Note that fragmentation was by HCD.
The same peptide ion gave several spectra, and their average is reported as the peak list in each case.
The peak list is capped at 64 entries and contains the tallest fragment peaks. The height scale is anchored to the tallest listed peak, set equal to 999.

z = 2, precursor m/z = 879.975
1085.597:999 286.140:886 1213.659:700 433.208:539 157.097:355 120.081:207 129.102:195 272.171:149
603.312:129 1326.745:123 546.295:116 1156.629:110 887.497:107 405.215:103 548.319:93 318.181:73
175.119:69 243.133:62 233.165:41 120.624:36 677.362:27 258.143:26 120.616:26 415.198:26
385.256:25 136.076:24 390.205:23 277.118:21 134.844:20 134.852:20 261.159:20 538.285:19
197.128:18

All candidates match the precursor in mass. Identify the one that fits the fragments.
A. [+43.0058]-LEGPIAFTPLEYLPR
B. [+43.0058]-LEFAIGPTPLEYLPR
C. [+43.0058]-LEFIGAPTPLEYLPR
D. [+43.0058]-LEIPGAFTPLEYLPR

The answer is [+43.0058]-LEFIGAPTPLEYLPR, option C.

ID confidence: firm
Explained peaks: y1 175.119, y2 272.171, y3 385.256, y4 548.319, y5 677.362, y7 887.497, y9 1085.597, y10 1156.629, y11 1213.659, y12 1326.745, b1 157.097, b2 286.140, b3 433.208, b4 546.295, b5 603.312, b3-H2O 415.198, a1 129.102, a2 258.143, a3 405.215, internal FI-CO 233.165, internal LE 243.133, internal FI 261.159, internal EF 277.118, internal FIG 318.181, internal EFI 390.205, internal PTPLE 538.285, imm F 120.081, imm Y 136.076